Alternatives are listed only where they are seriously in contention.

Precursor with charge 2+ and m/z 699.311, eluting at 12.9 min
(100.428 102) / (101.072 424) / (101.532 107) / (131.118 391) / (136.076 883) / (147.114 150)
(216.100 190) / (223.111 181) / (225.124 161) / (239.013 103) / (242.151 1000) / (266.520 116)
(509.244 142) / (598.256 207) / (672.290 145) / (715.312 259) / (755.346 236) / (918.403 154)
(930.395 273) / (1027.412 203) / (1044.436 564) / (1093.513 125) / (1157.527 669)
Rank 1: YSQTVM(ox)YNTM(ox)K
Estimated confidence: probable
Mods: oxidation on M6 and oxidation on M10 | Matched intensity: 31% | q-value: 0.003 | Species: Saccharomyces cerevisiae | Order not fixed by the main ion series: Y1-T4, V5-M6, N8-M10
Assigned peaks: {"147.114": "y1", "509.244": "y4", "672.290": "y5", "918.403": "y7", "223.111": "a2", "101.072": "imm. Q", "136.076": "imm. Y"}

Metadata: Sample organism: Saccharomyces cerevisiae. Recorded for this sample: material: mitochondria; genotype: fmp40 deletion; method: Orbitrap Exploris 480, DDA positive mode. Digested with trypsin. Peptide fragmentation: HCD.